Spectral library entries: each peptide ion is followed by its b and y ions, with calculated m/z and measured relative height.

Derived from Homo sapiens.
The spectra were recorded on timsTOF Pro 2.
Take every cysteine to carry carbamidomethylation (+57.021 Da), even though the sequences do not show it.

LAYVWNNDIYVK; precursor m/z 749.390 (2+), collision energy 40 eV
246.181;27 y_2,348.192;64 b_3,409.245;54 y_3,447.260;24 b_4,522.329;37 y_4,
633.340;22 b_5,637.356;29 y_5,751.398;33 y_6,861.425;13 b_7,865.441;100 y_7,
976.452;3 b_8,1051.521;95 y_8,1089.536;32 b_9,1150.589;23 y_9,1313.652;39 y_10,
1351.668;13 b_11,1384.690;11 y_11

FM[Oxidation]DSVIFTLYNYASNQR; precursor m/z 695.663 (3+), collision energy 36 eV
497.170;53 b_4,575.290;100 y_5,709.323;51 b_6,738.353;83 y_6,852.396;86 y_7,
856.391;87 b_7,1347.629;60 b_11

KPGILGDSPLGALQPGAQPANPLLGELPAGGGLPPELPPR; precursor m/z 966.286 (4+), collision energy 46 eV
369.224;43 y_3,403.232;46 y_7(2+),482.309;37 y_4,509.345;49 b_5,518.295;57 b_11(2+),
553.814;42 b_12(2+),610.356;44 b_13(2+),611.351;59 y_5,629.351;41 y_13(2+),708.404;36 y_6,
750.414;37 y_15(2+),751.422;32 b_16(2+),778.925;100 y_16(2+),805.457;61 y_7,835.467;47 y_17(2+),
850.970;52 b_18(2+),865.478;22 b_9,918.541;26 y_8,975.562;62 y_9,978.562;31 b_10,
992.037;42 b_21(2+),1032.584;23 y_10,1040.563;32 b_22(2+),1081.602;33 y_22(2+),1089.605;24 y_11,
1106.620;13 b_12,1145.631;11 y_23(2+),1153.647;35 b_24(2+),1219.704;17 b_13,1246.679;31 b_26(2+),
1257.695;39 y_13,1258.187;30 y_26(2+),1347.763;28 b_14,1472.798;19 b_32(2+),1499.330;5 y_31(2+),
1572.874;25 b_17

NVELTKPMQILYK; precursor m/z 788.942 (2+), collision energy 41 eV
214.119;32 b_2,310.176;24 y_2,343.161;100 b_3,423.260;11 y_3,456.245;50 b_4,
536.344;16 y_4,557.293;33 b_5,664.403;21 y_5,685.388;10 b_6,795.443;2 y_6,
892.496;81 y_7,913.481;11 b_8,1020.591;33 y_8,1041.540;21 b_9,1121.639;22 y_9,
1154.624;10 b_10,1234.723;6 y_10,1267.708;12 b_11,1363.765;14 y_11,1430.771;14 b_12,
1462.834;2 y_12

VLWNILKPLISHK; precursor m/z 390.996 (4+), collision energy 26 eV
347.716;77 y_6(2+),371.204;49 y_3,468.305;7 y_8(2+),484.288;61 y_4,597.372;26 y_5,
694.425;100 y_6,822.520;58 y_7,935.604;50 y_8

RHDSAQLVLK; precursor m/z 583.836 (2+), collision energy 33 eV
359.265;51 y_3,409.194;86 b_3,496.226;88 b_4,567.263;44 b_5,695.322;60 b_6,
808.406;55 b_7,907.474;44 b_8,1010.563;49 y_9,1020.559;100 b_9

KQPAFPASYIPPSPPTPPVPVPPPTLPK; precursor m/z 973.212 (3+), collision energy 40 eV
375.231;93 y_7(2+),425.251;82 b_4,619.879;8 y_12(2+),749.456;62 y_7,767.456;58 y_15(2+),
827.441;71 b_8,840.443;86 b_16(2+),859.498;63 y_17(2+),908.024;58 y_18(2+),945.577;70 y_9,
990.504;100 b_9,1103.588;55 b_10,1133.617;8 b_22(2+),1141.698;60 y_11,1238.751;44 y_12,
1339.798;8 y_13,1384.726;47 b_13,1578.832;8 b_15,1679.879;47 b_16

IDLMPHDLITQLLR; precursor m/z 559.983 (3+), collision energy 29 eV
401.287;75 y_3,529.346;46 y_4,554.827;65 y_9(2+),603.354;56 y_10(2+),630.393;46 y_5,
668.874;24 y_11(2+),707.354;39 b_6,725.416;100 y_12(2+),743.477;31 y_6,782.929;59 y_13(2+),
822.381;46 b_7,856.561;27 y_7,971.588;44 y_8,1048.550;56 b_9,1205.700;42 y_10